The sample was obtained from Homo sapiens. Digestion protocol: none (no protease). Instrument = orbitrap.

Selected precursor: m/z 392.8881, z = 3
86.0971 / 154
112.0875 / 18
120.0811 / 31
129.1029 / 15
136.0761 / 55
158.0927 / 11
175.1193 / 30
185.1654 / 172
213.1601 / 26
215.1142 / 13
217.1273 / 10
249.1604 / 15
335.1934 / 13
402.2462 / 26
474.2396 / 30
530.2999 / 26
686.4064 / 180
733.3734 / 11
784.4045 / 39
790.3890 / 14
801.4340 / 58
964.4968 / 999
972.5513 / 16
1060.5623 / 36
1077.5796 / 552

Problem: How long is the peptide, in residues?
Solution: It contains 10 residues.

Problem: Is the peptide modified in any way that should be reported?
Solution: No, none.

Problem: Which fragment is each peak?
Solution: 175.12 -> y1 +R; 402.25 -> y4 +GIG; 530.30 -> y5 +Q; 686.41 -> y6 +R; 801.43 -> y7 +D; 964.50 -> y8 +Y; 1077.58 -> y9 +L; 213.16 -> b2 +VL; 158.09 -> y1-NH3; 215.11 -> y2-NH3; 335.19 -> y6-NH3++; 784.40 -> y7-NH3; 474.24 -> y8-NH3++; 1060.56 -> y9-NH3; 185.17 -> a2; 86.10 -> imm L/I; 112.09 -> imm R-NH3; 136.08 -> imm Y

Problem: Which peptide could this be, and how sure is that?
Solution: VLYDRQGIGR
Match confidence: very strong, 99%

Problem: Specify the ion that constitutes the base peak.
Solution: The identity of the m/z 964.4968 peak is y8: the last 8 residues (YDRQGIGR), charge 1+.

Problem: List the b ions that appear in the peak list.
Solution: b2.

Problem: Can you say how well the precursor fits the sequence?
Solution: That is an error of +1.2 ppm, since the calculated m/z is 392.8876.